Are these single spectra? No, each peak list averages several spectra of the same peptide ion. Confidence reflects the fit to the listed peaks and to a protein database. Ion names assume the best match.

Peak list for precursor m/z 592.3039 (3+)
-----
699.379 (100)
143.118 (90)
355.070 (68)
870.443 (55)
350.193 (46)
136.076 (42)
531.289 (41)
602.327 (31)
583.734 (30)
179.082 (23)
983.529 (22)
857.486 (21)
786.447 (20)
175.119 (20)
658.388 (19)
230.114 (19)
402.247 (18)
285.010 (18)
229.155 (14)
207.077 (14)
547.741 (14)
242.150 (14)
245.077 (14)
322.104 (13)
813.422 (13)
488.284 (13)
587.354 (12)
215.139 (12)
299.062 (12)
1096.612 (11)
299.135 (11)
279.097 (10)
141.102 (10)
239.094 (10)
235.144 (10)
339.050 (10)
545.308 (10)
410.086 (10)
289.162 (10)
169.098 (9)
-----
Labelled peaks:
- 175.12: y1 +R
- 488.28: y4 +IEA
- 587.35: y5 +V
- 658.39: y6 +A
- 786.45: y7 +Q
- 857.49: y8 +A
- 279.10: b2 +YD
- 136.08: imm. Y
Proposed peptide: YDEA[+42.0470]PSNVAQAVIEAR (prob. 0.90)
Calculated monoisotopic mass: 1773.8897 Da; Taxon: Escherichia coli; Order taken from the database: Y1-D2, E3-V8, I13-A15

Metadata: The analysed material came from Escherichia coli. The data were collected using HCD fragmentation.